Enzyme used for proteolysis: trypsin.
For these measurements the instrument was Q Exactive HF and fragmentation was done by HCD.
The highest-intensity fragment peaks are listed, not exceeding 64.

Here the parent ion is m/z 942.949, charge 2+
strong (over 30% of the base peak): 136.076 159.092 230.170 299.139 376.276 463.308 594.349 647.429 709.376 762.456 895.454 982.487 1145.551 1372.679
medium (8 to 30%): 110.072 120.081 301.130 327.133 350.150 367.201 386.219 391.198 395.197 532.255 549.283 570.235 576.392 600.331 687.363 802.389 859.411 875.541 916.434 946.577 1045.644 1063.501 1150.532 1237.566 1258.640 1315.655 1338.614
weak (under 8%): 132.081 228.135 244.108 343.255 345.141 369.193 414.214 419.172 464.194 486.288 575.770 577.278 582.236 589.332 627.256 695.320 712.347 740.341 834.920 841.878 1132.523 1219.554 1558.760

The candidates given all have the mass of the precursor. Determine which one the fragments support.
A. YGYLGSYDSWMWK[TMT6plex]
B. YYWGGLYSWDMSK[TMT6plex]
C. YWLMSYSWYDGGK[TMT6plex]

Choice B, YYWGGLYSWDMSK[TMT6plex]. Compare the matched b and y ions: 1 for A, 15 for B and 2 for C.

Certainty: almost certain, 99%
Assigned peaks:
  376.276 y1 +K[TMT6plex]
  463.308 y2 +S
  594.349 y3 +M
  709.376 y4 +D
  895.454 y5 +W
  982.487 y6 +S
  1145.551 y7 +Y
  1258.640 y8 +L
  1315.655 y9 +G
  1372.679 y10 +G
  1558.760 y11 +W
  327.133 b2 +YY
  570.235 b4 +WG
  627.256 b5 +G
  740.341 b6 +L
  299.139 a2
  712.347 a6
  228.135 internal-GGL
  244.108 internal-WG
  301.130 internal-WGG
  350.150 internal-YW
  391.198 internal-GGLY
  414.214 internal-WGGL
  464.194 internal-YWGG
  136.076 Imm-Y
  159.092 Imm-W
  230.170 whole tag